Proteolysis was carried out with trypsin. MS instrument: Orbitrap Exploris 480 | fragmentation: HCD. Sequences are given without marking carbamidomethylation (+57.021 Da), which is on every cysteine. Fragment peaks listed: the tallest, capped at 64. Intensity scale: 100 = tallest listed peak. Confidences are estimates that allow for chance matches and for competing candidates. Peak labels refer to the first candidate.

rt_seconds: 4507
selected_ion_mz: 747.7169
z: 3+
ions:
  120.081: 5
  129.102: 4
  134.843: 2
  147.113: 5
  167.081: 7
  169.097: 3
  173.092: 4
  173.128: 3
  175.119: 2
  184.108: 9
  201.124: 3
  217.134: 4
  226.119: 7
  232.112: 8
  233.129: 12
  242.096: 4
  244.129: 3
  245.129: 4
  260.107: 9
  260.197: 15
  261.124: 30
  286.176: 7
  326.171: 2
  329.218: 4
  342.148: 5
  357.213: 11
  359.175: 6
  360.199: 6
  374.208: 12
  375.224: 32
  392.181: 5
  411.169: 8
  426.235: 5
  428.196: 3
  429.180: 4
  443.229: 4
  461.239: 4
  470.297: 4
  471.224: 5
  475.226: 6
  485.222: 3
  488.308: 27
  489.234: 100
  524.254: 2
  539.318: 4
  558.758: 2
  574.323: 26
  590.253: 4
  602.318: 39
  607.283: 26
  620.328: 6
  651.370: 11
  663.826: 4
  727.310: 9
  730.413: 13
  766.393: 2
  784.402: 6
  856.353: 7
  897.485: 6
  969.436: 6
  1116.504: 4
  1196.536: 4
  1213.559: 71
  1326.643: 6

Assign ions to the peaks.
175.119: y1 +R
360.199: y3 +AN
475.226: y4 +D
590.253: y5 +D
727.310: y6 +H
856.353: y7 +E
969.436: y8 +L
485.222: y8^2
1116.504: y9 +F
558.758: y9^2
1213.559: y10 +P
607.283: y10^2
1326.643: y11 +I
663.826: y11^2
260.107: b2 +QM
359.175: b3 +V
1196.536: y10-NH3
242.096: b2-H2O
342.148: b3-NH3
428.196: b4-H2O
429.180: b4-NH3
784.402: b8-H2O
897.485: b9-H2O
232.112: a2
226.119: int. ATA-H2O
244.129: int. ATA
286.176: int. IAT
357.213: int. IATA
120.081: imm. F

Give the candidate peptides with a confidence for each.
  QMVSIATALIPFLEHDDANR (prob. 99%)

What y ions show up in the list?
y1, y3, y4, y5, y6, y7, y8, y9, y10 and y11.

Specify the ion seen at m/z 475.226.
The peak at m/z 475.226 is the ion y4, which here means the last 4 residues (DANR), charge 1+.

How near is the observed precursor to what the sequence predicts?
+1.3 ppm, based on a calculated m/z of 747.7159.

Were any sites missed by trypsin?
It has none.